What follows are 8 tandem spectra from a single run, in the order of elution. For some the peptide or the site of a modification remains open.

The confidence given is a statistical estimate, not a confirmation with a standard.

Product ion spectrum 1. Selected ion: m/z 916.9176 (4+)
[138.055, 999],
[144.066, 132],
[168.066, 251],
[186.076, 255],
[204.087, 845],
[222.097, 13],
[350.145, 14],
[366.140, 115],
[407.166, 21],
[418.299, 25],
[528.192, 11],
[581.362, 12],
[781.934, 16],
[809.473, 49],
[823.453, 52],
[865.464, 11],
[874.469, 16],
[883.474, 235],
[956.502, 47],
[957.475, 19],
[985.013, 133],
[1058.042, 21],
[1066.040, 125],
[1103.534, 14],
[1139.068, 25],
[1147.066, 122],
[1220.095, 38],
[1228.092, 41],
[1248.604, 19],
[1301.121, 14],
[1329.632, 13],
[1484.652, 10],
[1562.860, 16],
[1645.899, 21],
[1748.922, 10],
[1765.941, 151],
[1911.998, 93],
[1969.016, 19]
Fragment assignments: 418.299 b1 +(+304.21)-L, 581.362 b2 +Y, 809.473 b4 +LD, 138.055 ox HexNAc fragment, 144.066 ox HexNAc fragment, 168.066 ox HexNAc-2H2O, 186.076 ox HexNAc-H2O, 204.087 ox HexNAc, 366.140 ox HexHexNAc, 528.192 ox Hex2HexNAc, 781.934 Y0^2, 883.474 Y1^2, 956.502 Y1+Fuc^2, 985.013 Y2^2, 1058.042 Y2+Fuc^2, 1066.040 Y3^2, 1147.066 Y4^2, 1228.092 Y5^2, 1562.860 Y0, 1765.941 Y1, 1911.998 Y1+Fuc, 1969.016 Y2
Suggested sequence: (+304.21)-LYLDHNNLTR carrying about 2102 Da of N-glycan of unsettled composition (confidence 90%)

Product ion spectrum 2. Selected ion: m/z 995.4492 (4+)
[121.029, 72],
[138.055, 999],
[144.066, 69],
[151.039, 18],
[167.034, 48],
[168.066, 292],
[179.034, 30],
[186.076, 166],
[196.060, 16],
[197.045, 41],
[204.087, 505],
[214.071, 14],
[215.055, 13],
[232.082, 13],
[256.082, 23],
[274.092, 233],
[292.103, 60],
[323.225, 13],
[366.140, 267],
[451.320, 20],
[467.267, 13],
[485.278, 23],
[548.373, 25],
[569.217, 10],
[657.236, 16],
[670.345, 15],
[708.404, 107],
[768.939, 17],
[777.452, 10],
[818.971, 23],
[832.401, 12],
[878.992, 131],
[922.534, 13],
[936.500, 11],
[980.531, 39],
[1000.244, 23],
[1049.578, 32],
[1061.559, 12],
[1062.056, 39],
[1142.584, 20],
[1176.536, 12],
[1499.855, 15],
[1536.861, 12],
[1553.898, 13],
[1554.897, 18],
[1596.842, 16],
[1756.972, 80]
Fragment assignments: 451.320 y1 +K(+304.21), 708.404 y3 +PC(+57.02), 922.534 y5 +TL, 138.055 ox HexNAc fragment, 144.066 ox HexNAc fragment, 168.066 ox HexNAc-2H2O, 186.076 ox HexNAc-H2O, 204.087 ox HexNAc, 274.092 ox NeuAc-H2O, 292.103 ox NeuAc, 366.140 ox HexHexNAc, 657.236 ox HexHexNAcNeuAc, 777.452 Y0^2, 878.992 Y1^2, 980.531 Y2^2, 1061.559 Y3^2, 1142.584 Y4^2, 1553.898 Y0, 1756.972 Y1, 1554.897 Y0 13C
Suggested sequence: (+304.21)-GGNVTLPC(+57.02)K(+304.21) plus an N-glycan near 2425 Da; its composition is open (confidence 90%)

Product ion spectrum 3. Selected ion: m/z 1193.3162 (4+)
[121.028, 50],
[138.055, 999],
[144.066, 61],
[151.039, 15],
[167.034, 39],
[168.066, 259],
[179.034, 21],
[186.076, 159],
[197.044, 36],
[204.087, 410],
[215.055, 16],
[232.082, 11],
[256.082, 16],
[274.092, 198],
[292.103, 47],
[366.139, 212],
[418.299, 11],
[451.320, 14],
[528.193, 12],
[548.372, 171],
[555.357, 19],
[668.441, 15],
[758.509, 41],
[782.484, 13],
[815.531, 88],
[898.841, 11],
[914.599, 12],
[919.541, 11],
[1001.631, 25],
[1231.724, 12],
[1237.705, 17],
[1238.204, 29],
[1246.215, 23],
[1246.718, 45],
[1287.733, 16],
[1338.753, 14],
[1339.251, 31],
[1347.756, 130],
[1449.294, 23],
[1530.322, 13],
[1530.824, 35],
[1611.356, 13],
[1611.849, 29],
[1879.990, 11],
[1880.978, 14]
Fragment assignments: 451.320 y1 +K(+304.21), 548.372 y2 +P, 758.509 y4 +PL, 815.531 y5 +G, 914.599 y6 +V, 1001.631 y7 +S, 1231.724 y9 +TE, 418.299 b1 +(+304.21)-L, 555.357 b2 +H, 668.441 b3 +I, 782.484 b4 +N, 919.541 b5 +H, 138.055 ox HexNAc fragment, 144.066 ox HexNAc fragment, 168.066 ox HexNAc-2H2O, 186.076 ox HexNAc-H2O, 204.087 ox HexNAc, 274.092 ox NeuAc-H2O, 292.103 ox NeuAc, 366.139 ox HexHexNAc, 528.193 ox Hex2HexNAc, 898.841 Y1^3, 1246.215 Y0^2, 1347.756 Y1^2, 1449.294 Y2^2, 1530.322 Y3^2, 1611.356 Y4^2, 1246.718 Y0^2 13C, 1530.824 Y3^2 13C, 1611.849 Y4^2 13C
Suggested sequence: (+304.21)-LHINHNN(+2278.81)LTESVGPLPK(+304.21) (confidence 90%)

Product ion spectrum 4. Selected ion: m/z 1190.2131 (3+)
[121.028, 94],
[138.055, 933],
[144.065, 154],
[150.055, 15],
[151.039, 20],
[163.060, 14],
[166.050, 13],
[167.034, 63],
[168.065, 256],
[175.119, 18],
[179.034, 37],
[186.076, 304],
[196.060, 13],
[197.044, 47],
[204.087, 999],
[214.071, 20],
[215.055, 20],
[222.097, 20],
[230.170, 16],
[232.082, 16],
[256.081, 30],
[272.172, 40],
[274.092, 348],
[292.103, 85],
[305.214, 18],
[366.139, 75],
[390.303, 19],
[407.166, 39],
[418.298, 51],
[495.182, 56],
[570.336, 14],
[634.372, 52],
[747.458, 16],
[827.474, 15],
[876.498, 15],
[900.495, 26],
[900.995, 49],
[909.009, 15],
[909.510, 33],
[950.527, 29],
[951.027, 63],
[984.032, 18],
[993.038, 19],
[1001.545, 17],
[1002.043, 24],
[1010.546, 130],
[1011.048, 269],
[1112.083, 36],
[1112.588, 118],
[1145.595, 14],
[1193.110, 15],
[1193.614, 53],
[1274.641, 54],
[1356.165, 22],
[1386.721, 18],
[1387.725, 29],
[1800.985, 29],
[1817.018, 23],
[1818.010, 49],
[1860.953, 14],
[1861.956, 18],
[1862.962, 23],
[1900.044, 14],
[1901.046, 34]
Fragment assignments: 175.119 y1 +R, 272.172 y2 +P, 570.336 y5 +ANI, 827.474 y8 +GSL, 418.298 b1 +(+304.21)-I, 634.372 b3 +TD, 747.458 b4 +I, 876.498 b5 +E, 390.303 a1, 138.055 ox HexNAc fragment, 144.065 ox HexNAc fragment, 168.065 ox HexNAc-2H2O, 186.076 ox HexNAc-H2O, 204.087 ox HexNAc, 274.092 ox NeuAc-H2O, 292.103 ox NeuAc, 366.139 ox HexHexNAc, 909.009 Y0^2, 1010.546 Y1^2, 1112.083 Y2^2, 1193.110 Y3^2, 1817.018 Y0, 305.214 whole tag, 1011.048 Y1^2 13C, 1818.010 Y0 13C
Suggested sequence: (+304.21)-ITDIEN(+1751.62)GSLANIPR (confidence 90%)

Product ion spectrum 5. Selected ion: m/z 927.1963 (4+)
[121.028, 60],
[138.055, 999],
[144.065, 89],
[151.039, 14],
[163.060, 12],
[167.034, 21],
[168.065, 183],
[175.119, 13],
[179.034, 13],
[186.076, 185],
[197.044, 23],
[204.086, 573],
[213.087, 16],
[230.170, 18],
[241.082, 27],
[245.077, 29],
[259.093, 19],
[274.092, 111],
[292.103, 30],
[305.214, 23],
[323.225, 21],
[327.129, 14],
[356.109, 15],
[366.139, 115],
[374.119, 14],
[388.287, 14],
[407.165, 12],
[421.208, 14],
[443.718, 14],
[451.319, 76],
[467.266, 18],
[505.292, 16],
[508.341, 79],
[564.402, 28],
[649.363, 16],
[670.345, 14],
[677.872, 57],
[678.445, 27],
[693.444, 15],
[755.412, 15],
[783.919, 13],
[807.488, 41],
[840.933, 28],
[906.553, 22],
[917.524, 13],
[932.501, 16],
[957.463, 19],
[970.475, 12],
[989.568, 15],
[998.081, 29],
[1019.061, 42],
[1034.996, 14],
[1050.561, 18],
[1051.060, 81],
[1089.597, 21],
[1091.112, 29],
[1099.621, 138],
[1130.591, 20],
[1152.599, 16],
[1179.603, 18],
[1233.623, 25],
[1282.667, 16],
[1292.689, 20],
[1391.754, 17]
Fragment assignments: 451.319 y1 +K(+304.21), 564.402 y2 +L, 693.444 y3 +E, 807.488 y4 +N, 906.553 y5 +V, 1089.597 b7, 138.055 ox HexNAc fragment, 144.065 ox HexNAc fragment, 168.065 ox HexNAc-2H2O, 186.076 ox HexNAc-H2O, 204.086 ox HexNAc, 274.092 ox NeuAc-H2O, 292.103 ox NeuAc, 366.139 ox HexHexNAc, 998.081 Y0^2, 1099.621 Y1^2, 305.214 whole tag
Suggested sequence: (+304.21)-EVN(+1710.60)DTLLVNELK(+304.21) (confidence 90%)

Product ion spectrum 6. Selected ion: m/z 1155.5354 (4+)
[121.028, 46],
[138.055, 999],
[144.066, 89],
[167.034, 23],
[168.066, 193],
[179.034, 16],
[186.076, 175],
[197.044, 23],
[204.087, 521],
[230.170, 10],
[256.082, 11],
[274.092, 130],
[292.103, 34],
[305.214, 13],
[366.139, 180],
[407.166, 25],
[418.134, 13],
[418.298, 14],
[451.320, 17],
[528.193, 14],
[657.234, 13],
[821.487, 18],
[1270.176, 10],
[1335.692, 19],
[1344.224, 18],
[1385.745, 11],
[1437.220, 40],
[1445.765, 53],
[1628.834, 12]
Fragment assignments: no assignments
Suggested sequence: none found

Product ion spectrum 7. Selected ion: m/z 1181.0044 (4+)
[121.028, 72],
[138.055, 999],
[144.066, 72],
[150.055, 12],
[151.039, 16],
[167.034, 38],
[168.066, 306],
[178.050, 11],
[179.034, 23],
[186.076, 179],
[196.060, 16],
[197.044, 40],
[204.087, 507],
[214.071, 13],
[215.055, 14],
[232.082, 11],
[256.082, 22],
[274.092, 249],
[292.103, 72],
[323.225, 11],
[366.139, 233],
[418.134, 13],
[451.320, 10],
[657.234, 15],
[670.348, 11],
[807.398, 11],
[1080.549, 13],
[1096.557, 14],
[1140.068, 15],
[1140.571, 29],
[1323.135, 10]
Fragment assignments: no assignments
Suggested sequence: no reliable match

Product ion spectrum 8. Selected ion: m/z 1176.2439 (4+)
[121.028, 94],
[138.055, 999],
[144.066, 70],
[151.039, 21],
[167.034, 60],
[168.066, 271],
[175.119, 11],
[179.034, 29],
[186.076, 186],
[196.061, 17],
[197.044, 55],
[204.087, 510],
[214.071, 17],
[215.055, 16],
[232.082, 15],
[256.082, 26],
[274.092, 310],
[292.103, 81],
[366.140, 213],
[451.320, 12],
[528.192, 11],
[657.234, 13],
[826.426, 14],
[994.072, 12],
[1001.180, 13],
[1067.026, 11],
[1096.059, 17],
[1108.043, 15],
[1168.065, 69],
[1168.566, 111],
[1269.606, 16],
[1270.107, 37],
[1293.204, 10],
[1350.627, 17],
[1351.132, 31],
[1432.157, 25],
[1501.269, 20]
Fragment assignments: no assignments
Suggested sequence: no reliable match

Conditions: The specimen is from Homo sapiens. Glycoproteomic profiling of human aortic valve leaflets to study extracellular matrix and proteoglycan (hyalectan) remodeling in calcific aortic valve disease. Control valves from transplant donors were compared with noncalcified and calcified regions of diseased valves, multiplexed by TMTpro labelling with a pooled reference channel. The peptides come from proteins digested with trypsin. Mass spectrometer Orbitrap Ascend, fragmentation HCD.